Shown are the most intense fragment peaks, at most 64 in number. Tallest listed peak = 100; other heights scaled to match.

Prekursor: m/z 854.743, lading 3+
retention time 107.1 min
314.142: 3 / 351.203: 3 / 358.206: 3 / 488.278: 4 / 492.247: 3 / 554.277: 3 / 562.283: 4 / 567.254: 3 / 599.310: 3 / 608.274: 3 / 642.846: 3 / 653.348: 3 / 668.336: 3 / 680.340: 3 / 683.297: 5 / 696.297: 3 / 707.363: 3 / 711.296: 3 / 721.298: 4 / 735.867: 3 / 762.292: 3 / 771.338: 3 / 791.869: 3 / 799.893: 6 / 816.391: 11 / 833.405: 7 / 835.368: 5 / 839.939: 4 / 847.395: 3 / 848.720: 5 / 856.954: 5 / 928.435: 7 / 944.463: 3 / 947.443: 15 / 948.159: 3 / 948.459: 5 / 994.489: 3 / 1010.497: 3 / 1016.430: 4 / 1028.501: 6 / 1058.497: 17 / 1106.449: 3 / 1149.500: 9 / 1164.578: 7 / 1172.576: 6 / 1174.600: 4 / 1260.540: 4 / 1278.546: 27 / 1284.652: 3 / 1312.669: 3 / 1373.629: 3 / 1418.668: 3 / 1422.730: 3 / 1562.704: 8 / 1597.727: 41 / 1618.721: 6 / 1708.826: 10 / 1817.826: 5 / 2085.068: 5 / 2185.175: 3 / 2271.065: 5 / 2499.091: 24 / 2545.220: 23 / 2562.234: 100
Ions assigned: y3 at 351.203 | y7 at 816.391 | y8 at 944.463 | y9 at 1058.497 | y11 at 1284.652 | y11++ at 642.846 | y12++ at 707.363 | y20++ at 1172.576 | b11 at 1278.546 | b11-H2O at 1260.540 | b12-H2O at 1373.629 | precursor at 2562.234
Top candidate: SMGGKEDLIW(+31.99)ELLNQAQEHFGK (35%)

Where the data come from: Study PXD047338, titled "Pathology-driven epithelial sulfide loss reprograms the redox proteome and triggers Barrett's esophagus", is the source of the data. Source organism: Homo sapiens. Sample conditions: material: esophageal biopsy. Proteins were subjected to digestion with trypsin. Recorded on timsTOF Pro 2.